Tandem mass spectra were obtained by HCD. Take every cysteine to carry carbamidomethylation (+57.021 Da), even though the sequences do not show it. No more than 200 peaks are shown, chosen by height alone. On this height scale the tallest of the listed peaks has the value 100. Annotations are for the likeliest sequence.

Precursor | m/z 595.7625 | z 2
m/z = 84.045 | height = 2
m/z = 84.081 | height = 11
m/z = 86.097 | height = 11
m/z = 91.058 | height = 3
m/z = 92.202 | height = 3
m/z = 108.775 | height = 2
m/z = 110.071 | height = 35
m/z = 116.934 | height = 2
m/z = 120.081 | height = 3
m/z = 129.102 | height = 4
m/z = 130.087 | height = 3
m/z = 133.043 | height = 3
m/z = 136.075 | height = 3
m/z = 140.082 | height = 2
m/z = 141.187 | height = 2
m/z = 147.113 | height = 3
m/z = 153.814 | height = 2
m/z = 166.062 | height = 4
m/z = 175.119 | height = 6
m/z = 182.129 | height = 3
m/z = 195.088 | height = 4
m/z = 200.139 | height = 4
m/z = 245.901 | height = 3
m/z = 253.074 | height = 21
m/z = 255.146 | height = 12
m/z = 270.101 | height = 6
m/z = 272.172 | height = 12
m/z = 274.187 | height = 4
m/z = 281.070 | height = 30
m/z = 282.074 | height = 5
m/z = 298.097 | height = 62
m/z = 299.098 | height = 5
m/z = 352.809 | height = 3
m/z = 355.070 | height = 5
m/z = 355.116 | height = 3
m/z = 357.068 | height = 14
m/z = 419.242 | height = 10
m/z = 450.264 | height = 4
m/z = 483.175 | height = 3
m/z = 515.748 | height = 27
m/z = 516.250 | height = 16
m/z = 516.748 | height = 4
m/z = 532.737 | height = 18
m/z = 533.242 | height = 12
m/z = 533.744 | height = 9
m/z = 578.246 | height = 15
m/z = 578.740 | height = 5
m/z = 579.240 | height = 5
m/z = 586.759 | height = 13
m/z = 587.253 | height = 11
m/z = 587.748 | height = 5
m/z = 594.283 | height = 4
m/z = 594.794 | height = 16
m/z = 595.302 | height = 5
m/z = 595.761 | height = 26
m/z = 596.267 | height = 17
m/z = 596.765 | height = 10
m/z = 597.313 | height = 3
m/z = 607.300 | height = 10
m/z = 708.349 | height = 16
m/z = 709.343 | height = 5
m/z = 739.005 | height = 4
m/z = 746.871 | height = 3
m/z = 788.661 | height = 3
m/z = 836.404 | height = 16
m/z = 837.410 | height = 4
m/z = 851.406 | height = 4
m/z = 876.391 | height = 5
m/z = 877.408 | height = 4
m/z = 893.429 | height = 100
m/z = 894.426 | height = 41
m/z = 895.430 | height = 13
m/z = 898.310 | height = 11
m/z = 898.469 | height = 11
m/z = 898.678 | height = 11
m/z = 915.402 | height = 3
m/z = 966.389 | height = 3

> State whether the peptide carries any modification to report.
Nope.

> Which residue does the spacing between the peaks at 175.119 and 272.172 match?
The spacing of 97.053 matches proline (P), whose residue mass is 97.053.

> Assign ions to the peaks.
175.119 is y1 | 272.172 is y2 | 419.242 is y3 | 607.300 is y5 | 708.349 is y6 | 836.404 is y7 | 893.429 is y8 | 515.748 is y9++ | 298.097 is b2 | 355.116 is b3 | 483.175 is b4 | 255.146 is y2-NH3 | 133.043 is a1 | 270.101 is a2 | 586.759 is prec-H2O++ | 587.253 is prec-NH3++ | 595.761 is prec++ | 195.088 is internal HG | 84.045 is imm(Q-NH3) | 110.071 is imm(H) | 120.081 is imm(F) | 299.098 is b2 isotope | 516.250 is y9++ isotope | 516.748 is y9++ 2nd isotope | 596.267 is prec++ isotope | 596.765 is prec++ 2nd isotope | 837.410 is y7 isotope | 894.426 is y8 isotope | 895.430 is y8 2nd isotope

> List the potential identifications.
#1 CHGQTGMFPR, confident, 99%